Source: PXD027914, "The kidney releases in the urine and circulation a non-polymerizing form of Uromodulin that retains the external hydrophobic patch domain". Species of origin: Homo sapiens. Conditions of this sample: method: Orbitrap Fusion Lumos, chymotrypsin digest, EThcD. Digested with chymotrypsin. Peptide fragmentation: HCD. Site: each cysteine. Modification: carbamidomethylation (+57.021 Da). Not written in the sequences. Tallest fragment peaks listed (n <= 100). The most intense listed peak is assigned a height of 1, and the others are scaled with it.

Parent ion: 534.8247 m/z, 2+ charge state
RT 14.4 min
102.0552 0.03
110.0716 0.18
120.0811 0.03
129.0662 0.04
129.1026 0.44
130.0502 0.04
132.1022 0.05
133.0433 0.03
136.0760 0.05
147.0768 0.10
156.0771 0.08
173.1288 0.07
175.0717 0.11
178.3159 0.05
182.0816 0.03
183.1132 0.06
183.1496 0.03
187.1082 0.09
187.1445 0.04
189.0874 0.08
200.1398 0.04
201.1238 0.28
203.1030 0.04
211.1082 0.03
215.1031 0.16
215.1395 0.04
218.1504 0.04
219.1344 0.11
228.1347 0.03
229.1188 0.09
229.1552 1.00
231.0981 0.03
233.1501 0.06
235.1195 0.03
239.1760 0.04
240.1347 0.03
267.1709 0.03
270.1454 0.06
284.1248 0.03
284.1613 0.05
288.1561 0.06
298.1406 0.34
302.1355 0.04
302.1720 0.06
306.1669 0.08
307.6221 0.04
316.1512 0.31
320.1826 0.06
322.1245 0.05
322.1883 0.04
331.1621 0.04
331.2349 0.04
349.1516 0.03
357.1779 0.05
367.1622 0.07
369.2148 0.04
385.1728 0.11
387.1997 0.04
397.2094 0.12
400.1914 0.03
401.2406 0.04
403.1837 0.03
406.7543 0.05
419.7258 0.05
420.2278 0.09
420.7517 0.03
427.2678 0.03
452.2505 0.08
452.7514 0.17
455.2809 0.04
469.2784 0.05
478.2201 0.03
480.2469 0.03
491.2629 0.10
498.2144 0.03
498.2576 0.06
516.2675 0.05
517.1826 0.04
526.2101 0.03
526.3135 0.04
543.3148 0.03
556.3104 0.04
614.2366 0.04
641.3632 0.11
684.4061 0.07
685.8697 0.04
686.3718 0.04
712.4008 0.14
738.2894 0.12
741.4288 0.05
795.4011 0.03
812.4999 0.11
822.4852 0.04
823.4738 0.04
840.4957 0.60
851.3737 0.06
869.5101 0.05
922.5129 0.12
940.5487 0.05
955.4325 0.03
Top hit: KAGAVEKGVPL
Certainty: probable
Monoisotopic mass: 1067.6339 Da
Mass error: +0.9 ppm
Matched intensity: 30%
Labelled peaks:
y1: 132.1022
y2: 229.1552
y9: 869.5101
y10: 940.5487
b2: 200.1398
b5: 427.2678
b6: 556.3104
b7: 684.4061
b8: 741.4288
b9: 840.4957
b9^2: 420.7517
b10^2: 469.2784
b2-NH3: 183.1132
b3-NH3: 240.1347
b6-NH3^2: 270.1454
b9-H2O: 822.4852
b9-NH3: 823.4738
a9: 812.4999
precursor-NH3^2: 526.3135
internal GAV: 228.1347
internal GAVE: 357.1779
immonium E: 102.0552